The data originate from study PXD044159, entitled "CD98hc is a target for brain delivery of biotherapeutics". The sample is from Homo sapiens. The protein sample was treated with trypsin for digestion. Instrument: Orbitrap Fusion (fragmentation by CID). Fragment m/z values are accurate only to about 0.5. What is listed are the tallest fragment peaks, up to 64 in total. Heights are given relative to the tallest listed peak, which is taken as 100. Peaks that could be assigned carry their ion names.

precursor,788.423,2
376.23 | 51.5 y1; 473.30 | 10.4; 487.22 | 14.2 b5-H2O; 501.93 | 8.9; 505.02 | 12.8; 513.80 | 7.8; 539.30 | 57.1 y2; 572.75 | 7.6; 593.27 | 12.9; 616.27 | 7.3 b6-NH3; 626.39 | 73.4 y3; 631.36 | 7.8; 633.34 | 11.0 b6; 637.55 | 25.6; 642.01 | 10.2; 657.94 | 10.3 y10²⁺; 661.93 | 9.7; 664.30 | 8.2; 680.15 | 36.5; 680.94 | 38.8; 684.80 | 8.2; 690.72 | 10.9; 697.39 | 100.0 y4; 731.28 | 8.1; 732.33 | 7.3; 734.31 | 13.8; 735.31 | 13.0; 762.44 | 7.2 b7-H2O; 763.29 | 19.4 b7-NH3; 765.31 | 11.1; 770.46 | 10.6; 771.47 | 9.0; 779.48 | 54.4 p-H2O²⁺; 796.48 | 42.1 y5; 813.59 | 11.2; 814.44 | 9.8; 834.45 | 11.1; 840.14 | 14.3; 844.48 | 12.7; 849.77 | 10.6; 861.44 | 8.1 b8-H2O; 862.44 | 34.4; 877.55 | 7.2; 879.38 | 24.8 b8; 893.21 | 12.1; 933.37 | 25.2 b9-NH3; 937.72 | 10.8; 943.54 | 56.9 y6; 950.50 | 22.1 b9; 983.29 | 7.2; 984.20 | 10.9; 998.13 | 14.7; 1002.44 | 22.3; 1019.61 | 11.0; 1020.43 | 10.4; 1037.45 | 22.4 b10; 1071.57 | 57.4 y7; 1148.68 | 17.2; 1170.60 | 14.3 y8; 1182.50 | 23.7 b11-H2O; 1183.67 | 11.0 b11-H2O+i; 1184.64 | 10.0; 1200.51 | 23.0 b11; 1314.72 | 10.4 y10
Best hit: NFGSVQFVASYK(tmt)
Match probability: 0.99
Could also be: none found
Molecular formula: C71[13C]4H111N16[15N]O20
Explained intensity: 59%
Backbone bonds with an ion: 9 of 11
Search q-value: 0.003
From protein: Lactadherin (MFGE8, Q08431)
Location: 309-320
Protein's organism: Homo sapiens